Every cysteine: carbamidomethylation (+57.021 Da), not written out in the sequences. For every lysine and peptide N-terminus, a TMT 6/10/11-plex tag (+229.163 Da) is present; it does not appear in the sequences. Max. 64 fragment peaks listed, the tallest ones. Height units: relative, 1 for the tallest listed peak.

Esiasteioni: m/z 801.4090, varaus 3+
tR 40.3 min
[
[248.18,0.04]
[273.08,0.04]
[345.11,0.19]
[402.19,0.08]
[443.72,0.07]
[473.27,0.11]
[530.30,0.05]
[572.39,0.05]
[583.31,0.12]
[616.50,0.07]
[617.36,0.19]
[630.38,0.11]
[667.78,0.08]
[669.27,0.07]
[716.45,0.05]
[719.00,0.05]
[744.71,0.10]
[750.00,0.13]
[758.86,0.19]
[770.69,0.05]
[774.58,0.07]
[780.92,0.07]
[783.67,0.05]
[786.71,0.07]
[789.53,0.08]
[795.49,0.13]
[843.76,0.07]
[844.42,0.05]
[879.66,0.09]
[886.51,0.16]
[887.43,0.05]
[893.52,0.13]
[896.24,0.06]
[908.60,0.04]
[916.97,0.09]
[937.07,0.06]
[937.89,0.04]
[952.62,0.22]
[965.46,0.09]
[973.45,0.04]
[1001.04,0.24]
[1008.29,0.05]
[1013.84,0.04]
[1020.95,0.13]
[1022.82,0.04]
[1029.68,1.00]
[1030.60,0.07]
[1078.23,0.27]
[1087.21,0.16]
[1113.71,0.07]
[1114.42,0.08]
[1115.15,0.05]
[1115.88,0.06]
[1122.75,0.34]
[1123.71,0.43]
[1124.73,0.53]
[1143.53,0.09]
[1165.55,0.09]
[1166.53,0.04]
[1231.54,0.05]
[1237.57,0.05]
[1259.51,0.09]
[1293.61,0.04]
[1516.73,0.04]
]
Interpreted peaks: none made
Possible identities: no confident match
Observed mass: 2401.205 Da

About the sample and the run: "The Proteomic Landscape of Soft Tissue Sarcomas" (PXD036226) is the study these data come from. The sample was taken from Homo sapiens. Sample conditions: material: formalin-fixed paraffin-embedded tumour tissue; clinical group: soft tissue sarcoma; mixed: 10 sarcoma patient samples plus pooled reference; fraction: high-pH fraction 05. The digesting enzyme was trypsin. Instrument = Orbitrap Fusion Lumos; fragmentation = CID. MS2 resolution: low (0.5 m/z tolerance).